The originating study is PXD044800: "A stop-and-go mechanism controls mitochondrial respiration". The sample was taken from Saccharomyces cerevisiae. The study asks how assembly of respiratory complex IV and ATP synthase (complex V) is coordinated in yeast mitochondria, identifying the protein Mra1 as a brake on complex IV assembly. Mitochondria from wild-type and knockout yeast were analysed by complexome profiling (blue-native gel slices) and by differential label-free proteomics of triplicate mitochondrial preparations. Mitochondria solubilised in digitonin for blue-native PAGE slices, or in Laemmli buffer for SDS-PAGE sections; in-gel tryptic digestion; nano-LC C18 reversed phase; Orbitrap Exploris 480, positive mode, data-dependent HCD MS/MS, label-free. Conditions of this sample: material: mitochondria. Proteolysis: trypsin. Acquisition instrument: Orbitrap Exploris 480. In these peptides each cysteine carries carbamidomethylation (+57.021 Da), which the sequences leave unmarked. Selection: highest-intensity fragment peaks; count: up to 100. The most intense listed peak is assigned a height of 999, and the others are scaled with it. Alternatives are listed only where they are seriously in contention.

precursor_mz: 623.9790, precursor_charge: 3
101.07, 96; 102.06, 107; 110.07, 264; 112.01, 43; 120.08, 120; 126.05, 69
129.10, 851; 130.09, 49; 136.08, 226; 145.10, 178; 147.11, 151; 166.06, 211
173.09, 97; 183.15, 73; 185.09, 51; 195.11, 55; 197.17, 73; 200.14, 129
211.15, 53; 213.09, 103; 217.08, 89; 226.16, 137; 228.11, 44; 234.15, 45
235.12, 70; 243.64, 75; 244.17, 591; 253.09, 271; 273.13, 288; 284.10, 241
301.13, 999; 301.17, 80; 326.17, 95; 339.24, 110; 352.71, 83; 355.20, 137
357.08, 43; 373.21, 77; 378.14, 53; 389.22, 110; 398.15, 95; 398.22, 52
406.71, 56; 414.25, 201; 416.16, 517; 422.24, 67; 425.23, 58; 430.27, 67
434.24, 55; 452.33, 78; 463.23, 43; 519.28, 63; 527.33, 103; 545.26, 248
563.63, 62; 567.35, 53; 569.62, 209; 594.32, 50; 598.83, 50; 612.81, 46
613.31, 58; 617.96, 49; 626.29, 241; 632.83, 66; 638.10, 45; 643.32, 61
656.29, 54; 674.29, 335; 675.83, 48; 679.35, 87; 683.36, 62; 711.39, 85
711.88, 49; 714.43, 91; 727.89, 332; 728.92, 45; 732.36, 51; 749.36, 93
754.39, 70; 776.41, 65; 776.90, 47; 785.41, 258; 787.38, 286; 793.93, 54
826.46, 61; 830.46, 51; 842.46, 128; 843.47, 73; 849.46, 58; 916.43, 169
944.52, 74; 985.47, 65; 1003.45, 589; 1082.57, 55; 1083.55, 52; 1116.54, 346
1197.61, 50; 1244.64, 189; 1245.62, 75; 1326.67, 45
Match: YHDPIKLSELEGDEPK (99%)
Theoretical neutral mass: 1868.9156 Da; Precursor error: -0.2 ppm; Matched intensity: 68%; Backbone bonds with an ion: 13 of 15; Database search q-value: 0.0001; Measured neutral mass: 1868.915 Da; Order taken from the database: P4-I5, G12-D13
Ion assignments: 102.06 -> Imm-E, 110.07 -> Imm-H, 129.10 -> y1-H2O, 130.09 -> y1-NH3, 136.08 -> Imm-Y, 147.11 -> y1, 183.15 -> int PI-CO, 185.09 -> int DP-CO, 211.15 -> int PI, 213.09 -> int DP, 217.08 -> int SE, 226.16 -> y2-H2O, 244.17 -> y2, 253.09 -> int HD, 273.13 -> y5^2, 301.13 -> b2, 326.17 -> int DPI, 339.24 -> int PIK, 355.20 -> y3-H2O, 373.21 -> y3, 398.15 -> b3-H2O, 416.16 -> b3, 425.23 -> b7-H2O^2, 434.24 -> b7^2, 452.33 -> int PIKL, 463.23 -> int HDPI, 545.26 -> y5, 569.62 -> y15^3, 598.83 -> b10^2, 626.29 -> b5, 656.29 -> y6-H2O, 674.29 -> y6, 727.89 -> y13^2, 749.36 -> b13^2, 754.39 -> b6, 776.41 -> y14-H2O^2, 776.90 -> y14-NH3^2, 785.41 -> y14^2, 787.38 -> y7, 849.46 -> b7-H2O, 916.43 -> y8, 1003.45 -> y9, 1083.55 -> b9, 1116.54 -> y10, 1244.64 -> y11